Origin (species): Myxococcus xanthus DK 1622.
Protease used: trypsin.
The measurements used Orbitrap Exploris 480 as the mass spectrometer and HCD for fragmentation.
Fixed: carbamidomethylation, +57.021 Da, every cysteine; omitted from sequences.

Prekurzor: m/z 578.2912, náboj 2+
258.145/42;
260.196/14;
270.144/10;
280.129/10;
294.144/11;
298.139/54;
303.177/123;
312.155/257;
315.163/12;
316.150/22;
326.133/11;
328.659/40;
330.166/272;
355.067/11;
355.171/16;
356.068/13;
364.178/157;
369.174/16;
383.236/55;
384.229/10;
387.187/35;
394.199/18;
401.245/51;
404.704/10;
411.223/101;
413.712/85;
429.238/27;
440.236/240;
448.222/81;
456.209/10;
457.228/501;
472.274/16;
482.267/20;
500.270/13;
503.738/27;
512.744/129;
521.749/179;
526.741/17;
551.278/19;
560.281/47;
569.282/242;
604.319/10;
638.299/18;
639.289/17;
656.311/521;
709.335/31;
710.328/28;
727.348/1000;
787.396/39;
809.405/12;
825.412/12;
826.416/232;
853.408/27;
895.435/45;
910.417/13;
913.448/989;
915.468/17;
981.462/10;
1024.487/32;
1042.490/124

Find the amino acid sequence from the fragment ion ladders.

The neutral mass is 1154.568 Da for the 2+ precursor at m/z 578.2912.

y ladder (C-terminus first), start = water + proton (19.018):
y ion 303.177: +284.159 = a gap that may be Q + R (this step gives no order)
y ion 440.236: +137.059 = H
y ion 569.282: +129.046 = E
y ion 656.311: +87.029 = S
y ion 727.348: +71.037 = A
y ion 826.416: +99.068 = V
y ion 913.448: +87.032 = S
y ion 1042.490: +129.042 = E
Spacing between the final y ion and MH+: 113.09 = L/I

b-ion series, N-terminus onward, starting at 1.007 (a proton):
b ion 330.166: +329.159 = residues not identified by this step
b ion 429.238: +99.072 = V
b ion 500.270: +71.032 = A
b ion 853.408: +353.138 = residues not identified by this step
b ion 981.462: +128.054 = a gap that may be Q, or A + G (this step gives no order)
The gap from the last b ion to the whole peptide (MH+, less water) is 156.10, which corresponds to R

Sequence with mass gaps: LESVASEH{128.054}R. Mass does not tell L from I, so L stands for either.

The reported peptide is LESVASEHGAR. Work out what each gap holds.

- GA: calculated 128.059, observed 128.054
The whole peptide comes to 1154.568 Da, against 1154.568 measured.

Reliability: 99%
Explained peaks: {"303.18": "y3 +GAR", "440.24": "y4 +H", "569.28": "y5 +E", "656.31": "y6 +S", "328.66": "y6++", "727.35": "y7 +A", "364.18": "y7++", "826.42": "y8 +V", "413.71": "y8++", "913.45": "y9 +S", "457.23": "y9++", "1042.49": "y10 +E", "521.75": "y10++", "330.17": "b3 +LES", "429.24": "b4 +V", "500.27": "b5 +A", "853.41": "b8 +SEH", "981.46": "b10 +GA", "638.30": "y6-H2O", "639.29": "y6-NH3", "709.34": "y7-H2O", "710.33": "y7-NH3", "355.17": "y7-H2O++", "404.70": "y8-H2O++", "895.44": "y9-H2O", "448.22": "y9-H2O++", "1024.49": "y10-H2O", "512.74": "y10-H2O++", "312.16": "b3-H2O", "411.22": "b4-H2O", "472.27": "a5", "825.41": "a8", "258.15": "SVA internal", "298.14": "ESV-H2O internal", "316.15": "ESV internal", "387.19": "ESVA internal"}